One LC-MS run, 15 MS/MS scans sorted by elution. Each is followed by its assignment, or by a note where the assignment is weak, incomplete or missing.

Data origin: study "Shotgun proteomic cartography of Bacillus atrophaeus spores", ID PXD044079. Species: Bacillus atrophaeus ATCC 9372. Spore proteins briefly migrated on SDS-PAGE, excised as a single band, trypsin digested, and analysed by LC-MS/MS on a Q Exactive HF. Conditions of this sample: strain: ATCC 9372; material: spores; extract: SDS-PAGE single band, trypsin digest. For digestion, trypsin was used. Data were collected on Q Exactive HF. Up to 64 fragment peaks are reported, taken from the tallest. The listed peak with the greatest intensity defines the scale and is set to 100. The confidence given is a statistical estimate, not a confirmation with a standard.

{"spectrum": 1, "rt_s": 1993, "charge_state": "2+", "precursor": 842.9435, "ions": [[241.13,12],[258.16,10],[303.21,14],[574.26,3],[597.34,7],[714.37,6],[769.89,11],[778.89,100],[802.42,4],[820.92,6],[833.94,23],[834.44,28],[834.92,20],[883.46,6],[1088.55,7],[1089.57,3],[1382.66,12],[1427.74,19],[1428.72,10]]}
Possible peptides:
#1 TRPIESQAPGVMDRK | 90%
Modifications: none
Theoretical neutral mass: 1683.8726 Da
Precursor error: -0.1 ppm
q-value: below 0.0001
Precursor neutral mass: 1683.872 Da
Annotation:
p-NH3++	834.44
p-H2O++	833.94
y(13)+	1427.74
y(2)+	303.21
b(13)+	1382.66
b(2)-NH3+	241.13
b(14)++	769.89
b(2)+	258.16
y(10)+	1088.55
b(5)+	597.34
y(13)++	714.37
b(8)+	883.46
y(7)+	802.42

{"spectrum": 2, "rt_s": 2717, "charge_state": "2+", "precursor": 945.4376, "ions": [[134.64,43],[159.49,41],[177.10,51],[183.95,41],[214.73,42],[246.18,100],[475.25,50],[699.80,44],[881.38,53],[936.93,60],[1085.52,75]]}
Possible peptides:
#1 GFEDNNKGYFKDNDVK | 60%
Precursor neutral mass: 1888.861 Da
Annotation:
y(2)+	246.18
y(9)+	1085.52
p-NH3++	936.93
a(2)+	177.10
y(4)+	475.25
b(12)-NH3++	699.80

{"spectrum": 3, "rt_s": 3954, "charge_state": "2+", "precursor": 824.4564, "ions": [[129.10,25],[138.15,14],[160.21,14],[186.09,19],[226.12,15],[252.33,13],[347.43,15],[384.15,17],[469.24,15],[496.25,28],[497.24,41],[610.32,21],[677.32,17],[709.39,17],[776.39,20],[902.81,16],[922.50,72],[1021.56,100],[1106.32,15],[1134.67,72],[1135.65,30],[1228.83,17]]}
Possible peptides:
#1 ANTGGLIVVGYNDKVK | 90%
Modifications: none
Theoretical neutral mass: 1646.8992 Da
Precursor error: -0.6 ppm
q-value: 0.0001
Precursor neutral mass: 1646.898 Da
Annotation:
y(9)+	1021.56
y(10)+	1134.67
y(8)+	922.50
b(6)-NH3+	497.24
b(6)-H2O+	496.25
y(1)-H2O+	129.10
b(7)-NH3+	610.32
b(2)+	186.09
b(5)-NH3+	384.15
b(8)-NH3+	709.39

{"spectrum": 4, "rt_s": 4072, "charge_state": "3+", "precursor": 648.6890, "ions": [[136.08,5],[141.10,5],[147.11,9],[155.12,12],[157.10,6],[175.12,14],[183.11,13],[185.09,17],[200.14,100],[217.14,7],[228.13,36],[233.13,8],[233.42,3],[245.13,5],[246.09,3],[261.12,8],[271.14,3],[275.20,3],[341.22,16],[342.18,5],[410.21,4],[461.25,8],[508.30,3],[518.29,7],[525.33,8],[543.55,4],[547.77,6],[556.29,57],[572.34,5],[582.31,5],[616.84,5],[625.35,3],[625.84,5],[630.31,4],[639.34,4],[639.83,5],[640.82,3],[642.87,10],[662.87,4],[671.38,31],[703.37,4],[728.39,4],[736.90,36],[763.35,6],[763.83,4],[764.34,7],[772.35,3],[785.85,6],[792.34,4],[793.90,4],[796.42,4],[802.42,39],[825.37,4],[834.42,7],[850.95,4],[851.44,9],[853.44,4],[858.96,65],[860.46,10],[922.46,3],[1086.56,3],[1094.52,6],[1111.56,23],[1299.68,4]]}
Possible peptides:
#1 NILMMGPTGVGKTEIARR | 90%
Modifications: none
Theoretical neutral mass: 1943.0445 Da
Precursor error: +0.4 ppm
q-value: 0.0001
Precursor neutral mass: 1943.045 Da
Annotation:
a(2)+	200.14
y(16)++	858.96
y(15)++	802.42
b(2)+	228.13
y(14)++	736.90
y(13)++	671.38
b(3)+	341.22
y(1)+	175.12
y(12)++	642.87
int LM-CO	217.14
int GV	157.10
int LM	245.13
y(14)-NH3++	728.39
y(13)-NH3++	662.87

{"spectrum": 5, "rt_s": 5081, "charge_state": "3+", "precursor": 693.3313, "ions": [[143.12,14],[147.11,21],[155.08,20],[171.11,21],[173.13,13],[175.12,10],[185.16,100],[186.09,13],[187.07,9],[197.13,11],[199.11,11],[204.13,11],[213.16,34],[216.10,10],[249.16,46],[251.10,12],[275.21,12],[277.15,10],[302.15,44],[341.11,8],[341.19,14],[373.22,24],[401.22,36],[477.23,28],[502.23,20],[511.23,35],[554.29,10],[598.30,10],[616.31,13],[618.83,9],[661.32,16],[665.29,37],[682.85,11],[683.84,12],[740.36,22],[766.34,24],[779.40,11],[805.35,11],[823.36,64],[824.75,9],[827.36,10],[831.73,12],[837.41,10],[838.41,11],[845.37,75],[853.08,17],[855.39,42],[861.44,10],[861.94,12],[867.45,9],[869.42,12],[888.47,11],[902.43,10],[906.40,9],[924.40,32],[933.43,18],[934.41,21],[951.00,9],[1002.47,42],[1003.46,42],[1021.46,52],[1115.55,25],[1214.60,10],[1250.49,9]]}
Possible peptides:
#1 VIPGFVSQGGDPTGTGMGGSEK | 90%
Modifications: none
Theoretical neutral mass: 2076.9786 Da
Precursor error: -3.1 ppm
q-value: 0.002
Precursor neutral mass: 2076.972 Da
Annotation:
a(2)+	185.16
y(9)+	823.36
y(11)+	1021.46
int PGF	302.15
y(11)-H2O+	1003.46
y(7)+	665.29
int PGFV	401.22
y(11)++	511.23
b(2)+	213.16
y(10)+	924.40
y(5)+	477.23
y(8)+	766.34
y(1)+	147.11
y(11)-H2O++	502.23
int PGFVSQ	616.31
y(9)-H2O+	805.35
int GTG	216.10
y(10)-H2O+	906.40

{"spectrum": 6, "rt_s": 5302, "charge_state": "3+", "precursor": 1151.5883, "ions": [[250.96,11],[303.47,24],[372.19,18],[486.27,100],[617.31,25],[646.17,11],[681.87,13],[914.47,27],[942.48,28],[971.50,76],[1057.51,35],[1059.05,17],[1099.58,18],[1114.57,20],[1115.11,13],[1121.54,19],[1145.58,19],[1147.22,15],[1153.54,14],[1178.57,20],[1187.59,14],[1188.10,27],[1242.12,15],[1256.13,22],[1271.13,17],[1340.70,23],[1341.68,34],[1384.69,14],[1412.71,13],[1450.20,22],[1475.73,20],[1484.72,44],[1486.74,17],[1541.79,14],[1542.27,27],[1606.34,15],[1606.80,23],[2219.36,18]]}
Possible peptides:
#1 NKELAESGIHFIGTGVSGGEEGALKGPSIMPGGQK | 90%
Modifications: none
Theoretical neutral mass: 3451.7406 Da
Precursor error: +0.7 ppm
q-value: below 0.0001
Precursor neutral mass: 3451.743 Da
Annotation:
y(5)+	486.27
y(10)+	971.50
y(31)++	1484.72
y(23)++	1057.51
b(9)+	942.48
y(25)++ isotope	1188.10
y(9)+	914.47
y(6)+	617.31
y(14)+	1340.70
y(26)++	1256.13
y(25)-H2O++	1178.57
b(30)-NH3++	1475.73
p-H2O+++	1145.58
b(3)+	372.19
y(11)+	1099.58
y(29)++	1384.69
y(25)++	1187.59

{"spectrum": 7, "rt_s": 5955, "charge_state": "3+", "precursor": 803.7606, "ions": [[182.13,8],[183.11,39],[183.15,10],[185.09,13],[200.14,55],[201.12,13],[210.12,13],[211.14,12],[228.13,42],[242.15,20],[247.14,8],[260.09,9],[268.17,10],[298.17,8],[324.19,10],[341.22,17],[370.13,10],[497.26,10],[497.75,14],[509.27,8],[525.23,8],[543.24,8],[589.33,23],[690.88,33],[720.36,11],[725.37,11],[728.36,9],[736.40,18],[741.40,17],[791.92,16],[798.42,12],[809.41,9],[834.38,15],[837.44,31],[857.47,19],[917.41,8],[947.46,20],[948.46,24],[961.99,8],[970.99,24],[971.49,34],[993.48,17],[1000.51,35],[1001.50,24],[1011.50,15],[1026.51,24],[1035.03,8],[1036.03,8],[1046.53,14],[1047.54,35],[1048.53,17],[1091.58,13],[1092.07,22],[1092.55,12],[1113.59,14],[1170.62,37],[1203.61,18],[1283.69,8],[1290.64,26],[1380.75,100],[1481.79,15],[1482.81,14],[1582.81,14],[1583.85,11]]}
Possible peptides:
#1 QVIQGSDVTTPLGLYTFGKQEK | 99%
Modifications: none
Theoretical neutral mass: 2408.2587 Da
Precursor error: +0.5 ppm
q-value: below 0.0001
Precursor neutral mass: 2408.260 Da
Annotation:
y(12)+	1380.75
a(2)+	200.14
b(2)+	228.13
int VT-H2O	183.11
y(10)+	1170.62
y(8)+	1000.51
y(18)++ isotope	971.49
y(12)++	690.88
y(7)+	837.44
y(18)++	970.99
y(19)-NH3++	1026.51
y(5)+	589.33
int IQ	242.15
y(6)+	736.40
b(3)+	341.22
y(13)++	741.40
y(14)++	791.92
y(13)+	1481.79
b(10)-H2O+	1011.50
y(9)+	1113.59
y(20)++	1091.58
b(2)-H2O+	210.12
int VT	201.12
int PL	211.14
int PLG	268.17
b(3)-NH3+	324.19
int PL-CO	183.15
b(8)-H2O+	809.41
int GSD	260.09
b(7)+	728.36
y(18)-H2O++	961.99
y(11)+	1283.69
b(5)-NH3+	509.27
y(19)++	1035.03

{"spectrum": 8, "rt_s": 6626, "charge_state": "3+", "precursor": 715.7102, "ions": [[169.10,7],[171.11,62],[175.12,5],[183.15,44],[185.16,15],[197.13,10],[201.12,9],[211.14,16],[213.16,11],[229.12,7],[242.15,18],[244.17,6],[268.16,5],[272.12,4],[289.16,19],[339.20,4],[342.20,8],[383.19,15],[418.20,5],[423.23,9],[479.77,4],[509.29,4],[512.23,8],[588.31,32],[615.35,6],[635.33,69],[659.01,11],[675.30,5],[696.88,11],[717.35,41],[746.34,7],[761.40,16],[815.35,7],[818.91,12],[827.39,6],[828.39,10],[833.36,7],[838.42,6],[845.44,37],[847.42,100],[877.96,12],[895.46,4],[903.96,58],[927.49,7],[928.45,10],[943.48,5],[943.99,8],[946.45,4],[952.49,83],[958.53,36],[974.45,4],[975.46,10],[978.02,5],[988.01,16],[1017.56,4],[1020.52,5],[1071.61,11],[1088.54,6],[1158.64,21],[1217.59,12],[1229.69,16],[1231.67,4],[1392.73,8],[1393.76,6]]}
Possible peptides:
#1 GLAPLGDEYASILKEGLENR | 99%
Modifications: none
Theoretical neutral mass: 2144.1113 Da
Precursor error: -1.2 ppm
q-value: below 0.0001
Precursor neutral mass: 2144.109 Da
Annotation:
y(15)++	847.42
y(17)++	952.49
y(17)+++	635.33
b(2)+	171.11
y(16)++	903.96
int PL-CO	183.15
y(6)+	717.35
y(7)+	845.44
y(8)+	958.53
y(5)+	588.31
y(10)+	1158.64
y(2)+	289.16
b(3)+	242.15
y(18)++	988.01
y(13)++	761.40
y(11)+	1229.69
int PL	211.14
int PLGD	383.19
y(14)++	818.91
y(12)++	696.88
y(9)+	1071.61
y(18)+++	659.01
y(7)++	423.23
int SI	201.12
int PLGDE	512.23
int AP	169.10
y(11)++	615.35
y(15)-H2O++	838.42
y(3)+	418.20
y(17)-H2O++	943.48
int PLG	268.16
int PLGDEY	675.30
y(1)+	175.12
b(4)+	339.20
y(8)++	479.77

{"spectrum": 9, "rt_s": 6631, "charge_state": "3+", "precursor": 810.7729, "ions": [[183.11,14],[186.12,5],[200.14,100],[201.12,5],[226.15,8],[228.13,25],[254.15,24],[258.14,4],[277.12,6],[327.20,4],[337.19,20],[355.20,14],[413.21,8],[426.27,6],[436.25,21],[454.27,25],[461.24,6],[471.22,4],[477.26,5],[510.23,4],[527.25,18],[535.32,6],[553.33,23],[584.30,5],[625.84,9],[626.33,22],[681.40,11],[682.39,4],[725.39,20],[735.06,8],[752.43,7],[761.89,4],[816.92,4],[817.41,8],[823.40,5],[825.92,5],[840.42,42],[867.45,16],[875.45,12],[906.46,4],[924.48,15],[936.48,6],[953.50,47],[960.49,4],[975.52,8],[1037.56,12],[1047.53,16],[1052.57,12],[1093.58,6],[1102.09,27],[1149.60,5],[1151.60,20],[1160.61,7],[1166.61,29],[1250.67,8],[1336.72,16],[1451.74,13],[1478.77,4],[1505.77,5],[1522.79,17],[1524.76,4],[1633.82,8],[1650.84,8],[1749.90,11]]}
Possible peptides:
#1 NIPGVTVVQADGINVLDVVNHEK | 99%
Modifications: none
Theoretical neutral mass: 2429.2914 Da
Precursor error: +2.2 ppm
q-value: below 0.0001
Precursor neutral mass: 2429.297 Da
Annotation:
a(2)+	200.14
y(8)+	953.50
y(7)+	840.42
y(10)+	1166.61
y(21)++	1102.09
b(2)+	228.13
int PGVTV	454.27
int PGV	254.15
int PGVTVV	553.33
y(5)+	626.33
y(6)+	725.39
b(12)+	1151.60
y(4)+	527.25
y(14)+	1522.79
y(12)+	1336.72
int VT-H2O	183.11
int PGVT	355.20
y(13)+	1451.74
y(16)++	875.45
y(9)+	1052.57
y(16)+	1749.90
y(15)-NH3+	1633.82
y(15)+	1650.84
y(21)+++	735.06
y(3)+	413.21
y(18)++	975.52
y(15)-NH3++	817.41
y(21)-NH3++	1093.58
y(8)-NH3+	936.48
y(15)++	825.92
int VT	201.12
y(10)-NH3+	1149.60
y(7)-NH3+	823.40
y(8)++	477.26
y(14)-NH3+	1505.77
y(4)-NH3+	510.23
int VVQ	327.20
y(2)-H2O+	258.14
y(14)++	761.89
y(15)-H2O++	816.92
Likely interfering peptide: AIFEISDEINGLATK, charge 2, m/z 810.93; its peaks: b(4)+ 461.24, y(9)+ 960.49, y(10)+ 1047.53, y(11)+ 1160.61

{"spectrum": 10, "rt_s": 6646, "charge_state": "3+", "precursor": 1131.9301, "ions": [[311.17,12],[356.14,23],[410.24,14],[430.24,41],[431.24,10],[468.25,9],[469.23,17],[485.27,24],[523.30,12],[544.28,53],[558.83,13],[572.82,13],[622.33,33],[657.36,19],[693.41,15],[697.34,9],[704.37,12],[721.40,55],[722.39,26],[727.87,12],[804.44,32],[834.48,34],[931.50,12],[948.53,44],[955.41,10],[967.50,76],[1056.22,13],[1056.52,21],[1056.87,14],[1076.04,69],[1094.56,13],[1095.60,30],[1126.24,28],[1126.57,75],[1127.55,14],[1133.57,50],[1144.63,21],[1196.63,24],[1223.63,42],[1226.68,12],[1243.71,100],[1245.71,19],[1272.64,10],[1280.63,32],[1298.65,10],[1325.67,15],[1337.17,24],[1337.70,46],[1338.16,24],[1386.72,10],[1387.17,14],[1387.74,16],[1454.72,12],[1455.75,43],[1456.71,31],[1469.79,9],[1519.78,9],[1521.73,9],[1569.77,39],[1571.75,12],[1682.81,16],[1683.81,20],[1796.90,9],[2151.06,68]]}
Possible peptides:
#1 NLKEHVINPVVPEELIDEETKYFINPTGR | 99%
Modifications: none
Theoretical neutral mass: 3392.7616 Da
Precursor error: +2.0 ppm
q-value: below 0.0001
Precursor neutral mass: 3392.768 Da
Annotation:
b(11)+	1243.71
y(8)+	967.50
p-NH3+++ isotope	1126.57
y(18)++	1076.04
y(18)+	2151.06
b(6)+	721.40
y(5)+	544.28
b(8)+	948.53
y(21)++	1223.63
y(4)+	430.24
y(13)+	1569.77
b(7)+	834.48
b(5)+	622.33
y(7)+	804.44
y(22)++	1280.63
y(9)+	1095.60
p-NH3+++	1126.24
y(23)++	1337.17
y(10)+	1196.63
b(4)+	485.27
int PEE	356.14
b(10)+	1144.63
y(14)+ isotope	1683.81
y(6)+	657.36
int PEEL	469.23
y(14)+	1682.81
y(11)+	1325.67
a(6)+	693.41
int NPVV	410.24
b(10)++	572.82
y(27)+++	1056.22
b(6)-NH3+	704.37
int NPV	311.17
b(8)-NH3+	931.50
y(12)++	727.87
b(11)-NH3+	1226.68
y(12)+	1454.72
b(9)++	523.30
y(24)++	1386.72
b(13)+	1469.79
b(4)-NH3+	468.25
y(26)++	1519.78

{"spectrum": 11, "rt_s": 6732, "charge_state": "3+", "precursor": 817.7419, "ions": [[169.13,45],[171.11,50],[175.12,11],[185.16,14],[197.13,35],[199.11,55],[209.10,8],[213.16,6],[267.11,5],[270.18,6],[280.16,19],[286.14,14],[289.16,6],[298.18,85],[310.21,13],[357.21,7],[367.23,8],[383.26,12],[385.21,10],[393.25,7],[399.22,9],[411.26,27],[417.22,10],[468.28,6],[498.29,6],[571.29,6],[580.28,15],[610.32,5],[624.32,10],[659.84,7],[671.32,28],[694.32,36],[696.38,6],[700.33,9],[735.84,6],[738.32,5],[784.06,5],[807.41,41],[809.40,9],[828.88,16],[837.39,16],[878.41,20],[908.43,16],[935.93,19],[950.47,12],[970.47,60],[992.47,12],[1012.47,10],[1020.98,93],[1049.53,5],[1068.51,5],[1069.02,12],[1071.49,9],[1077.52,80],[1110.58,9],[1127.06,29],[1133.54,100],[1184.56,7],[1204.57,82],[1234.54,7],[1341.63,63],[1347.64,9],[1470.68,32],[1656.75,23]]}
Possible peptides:
#1 TPVLGLDVWEHAYYLNYQNR | 99%
Modifications: none
Theoretical neutral mass: 2450.2019 Da
Precursor error: +0.8 ppm
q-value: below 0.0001
Precursor neutral mass: 2450.204 Da
Annotation:
y(8)+	1133.54
y(16)++	1020.98
b(3)+	298.18
y(9)+	1204.57
y(17)++	1077.52
y(10)+	1341.63
y(7)+	970.47
b(2)+	199.11
a(2)+	171.11
int PV-CO	169.13
y(6)+	807.41
y(5)+	694.32
int PV	197.13
y(11)+	1470.68
y(18)++	1127.06
y(10)++	671.32
b(4)+	411.26
y(12)+	1656.75
y(13)++	878.41
y(14)++	935.93
b(3)-H2O+	280.16
y(12)++	828.88
y(4)+	580.28
int VL-CO	185.16
int GLD	286.14
int PVL	310.21
y(15)++	992.47
a(4)+	383.26
y(17)-NH3++	1069.02
y(1)+	175.12
b(11)++	624.32
y(16)-NH3++	1012.47
y(3)+	417.22
int GLDV	385.21
int LGLD	399.22
b(10)+	1110.58
int HA	209.10
int PVLG	367.23
b(4)-H2O+	393.25
b(12)++	659.84
y(11)++	735.84
b(5)+	468.28
int VL	213.16
a(3)+	270.18
y(2)+	289.16
int EH	267.11
y(19)+++	784.06
y(17)-H2O++	1068.51

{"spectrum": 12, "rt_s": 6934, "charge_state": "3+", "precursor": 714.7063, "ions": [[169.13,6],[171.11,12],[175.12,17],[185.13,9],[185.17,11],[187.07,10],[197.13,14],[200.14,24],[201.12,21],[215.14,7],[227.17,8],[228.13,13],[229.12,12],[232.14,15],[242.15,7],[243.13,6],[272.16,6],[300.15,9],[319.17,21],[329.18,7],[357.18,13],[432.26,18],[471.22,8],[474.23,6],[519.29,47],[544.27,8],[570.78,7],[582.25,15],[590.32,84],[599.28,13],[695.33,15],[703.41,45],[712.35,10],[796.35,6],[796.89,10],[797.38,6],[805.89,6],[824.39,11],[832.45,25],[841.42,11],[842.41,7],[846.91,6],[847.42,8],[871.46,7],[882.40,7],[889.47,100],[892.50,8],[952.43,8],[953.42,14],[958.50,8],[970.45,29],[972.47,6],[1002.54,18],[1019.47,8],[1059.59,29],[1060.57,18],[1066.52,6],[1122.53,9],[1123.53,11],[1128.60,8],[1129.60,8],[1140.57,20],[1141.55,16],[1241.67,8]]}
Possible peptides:
#1 QLNDQIEEIGIGEIASISGR | 99%
Modifications: none
Theoretical neutral mass: 2141.0964 Da
Precursor error: +0.3 ppm
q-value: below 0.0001
Precursor neutral mass: 2141.097 Da
Annotation:
y(9)+	889.47
y(6)+	590.32
y(5)+	519.29
y(7)+	703.41
y(11)+	1059.59
b(8)+	970.45
y(8)+	832.45
int LN-CO	200.14
int SI	201.12
y(3)+	319.17
b(10)+	1140.57
y(4)+	432.26
y(1)+	175.12
y(2)+	232.14
b(6)-NH3+	695.33
b(5)-NH3+	582.25
b(8)-NH3+	953.42
int DQI	357.18
int LN	228.13
b(5)+	599.28
int IG	171.11
b(10)-NH3+	1123.53
b(7)-NH3+	824.39
b(7)+	841.42
b(6)+	712.35
int GE	187.07
b(10)-H2O+	1122.53
int IA	185.13
int EIG	300.15
b(4)+	471.22
b(8)-H2O+	952.43
int IE-CO	215.14
b(2)+	242.15
y(9)-H2O+	871.46
int IAS	272.16
int IE	243.13
b(9)-NH3+	1066.52

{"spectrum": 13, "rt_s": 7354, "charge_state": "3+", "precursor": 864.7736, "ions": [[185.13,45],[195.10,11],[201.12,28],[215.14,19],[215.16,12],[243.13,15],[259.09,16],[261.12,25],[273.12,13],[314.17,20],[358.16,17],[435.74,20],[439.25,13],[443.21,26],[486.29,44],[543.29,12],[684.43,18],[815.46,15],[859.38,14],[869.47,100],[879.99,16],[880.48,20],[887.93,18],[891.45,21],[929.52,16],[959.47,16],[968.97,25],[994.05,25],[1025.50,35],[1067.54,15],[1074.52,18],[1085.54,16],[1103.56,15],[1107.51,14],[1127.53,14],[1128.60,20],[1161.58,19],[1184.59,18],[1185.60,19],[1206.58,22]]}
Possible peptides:
#1 TGNDAM[Oxidation]EVFEQALKNIMPVLEVK | 90%
Modifications: oxidation on M6
Theoretical neutral mass: 2591.2975 Da
Precursor error: +0.6 ppm
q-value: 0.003
Precursor neutral mass: 2591.299 Da
Annotation:
y(17)++	994.05
y(6)+	684.43
y(15)++	879.99
y(16)++	929.52
y(7)+	815.46
b(3)+	273.12

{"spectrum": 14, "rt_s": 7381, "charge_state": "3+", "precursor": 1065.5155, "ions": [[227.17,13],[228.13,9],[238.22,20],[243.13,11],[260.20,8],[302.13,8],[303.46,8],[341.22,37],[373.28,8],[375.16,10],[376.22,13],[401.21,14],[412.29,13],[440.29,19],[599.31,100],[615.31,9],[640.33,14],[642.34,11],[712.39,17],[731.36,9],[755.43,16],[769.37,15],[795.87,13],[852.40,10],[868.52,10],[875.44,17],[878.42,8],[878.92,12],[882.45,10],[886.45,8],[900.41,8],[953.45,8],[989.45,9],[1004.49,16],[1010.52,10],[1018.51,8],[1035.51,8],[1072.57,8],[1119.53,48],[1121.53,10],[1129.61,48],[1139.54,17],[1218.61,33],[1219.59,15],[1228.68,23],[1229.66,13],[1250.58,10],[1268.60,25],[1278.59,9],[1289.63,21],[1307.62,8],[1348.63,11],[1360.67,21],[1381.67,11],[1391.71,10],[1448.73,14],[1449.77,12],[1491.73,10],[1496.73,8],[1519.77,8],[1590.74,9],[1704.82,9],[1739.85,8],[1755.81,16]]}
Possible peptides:
#1 ALEGDAEYEEKILELMAAVDEYIPTPER | 90%
Modifications: none
Theoretical neutral mass: 3193.5377 Da
Precursor error: -4.1 ppm
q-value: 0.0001
Precursor neutral mass: 3193.525 Da
Annotation:
y(5)+	599.31
y(9)+	1119.53
y(10)+	1218.61
y(12)+	1360.67
y(11)+	1289.63
y(6)+	712.39
y(7)+	875.44
y(8)+	1004.49
y(3)+	401.21
b(14)++	795.87
b(12)+	1348.63
b(15)++	852.40
y(13)+	1491.73
b(13)++	731.36
b(14)+	1590.74
y(26)-H2O++	1496.73
b(17)++	953.45

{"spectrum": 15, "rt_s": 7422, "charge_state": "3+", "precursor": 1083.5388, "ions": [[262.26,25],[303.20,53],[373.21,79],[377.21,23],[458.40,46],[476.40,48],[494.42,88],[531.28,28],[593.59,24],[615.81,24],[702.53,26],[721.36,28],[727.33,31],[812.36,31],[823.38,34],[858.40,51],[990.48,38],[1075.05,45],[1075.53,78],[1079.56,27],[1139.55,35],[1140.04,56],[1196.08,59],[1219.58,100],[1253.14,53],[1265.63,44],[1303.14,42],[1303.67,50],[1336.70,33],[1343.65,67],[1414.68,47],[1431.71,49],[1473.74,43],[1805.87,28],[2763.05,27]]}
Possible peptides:
#1 LSADQETLIEGLAVDGYHAWGDLYNTIVGK | 90%
Modifications: none
Theoretical neutral mass: 3247.6037 Da
Precursor error: -2.8 ppm
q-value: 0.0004
Precursor neutral mass: 3247.595 Da
Annotation:
b(23)-NH3++	1219.58
y(22)++	1196.08
y(21)++ isotope	1140.04
y(3)+	303.20
b(8)+	858.40
y(26)++	1431.71
y(20)++	1075.05
y(11)+	1265.63
y(13)+	1473.74
y(24)++	1303.14
y(21)++	1139.55
y(12)+	1336.70
b(7)-H2O+	727.33
y(10)-H2O++	531.28
y(10)+	1079.56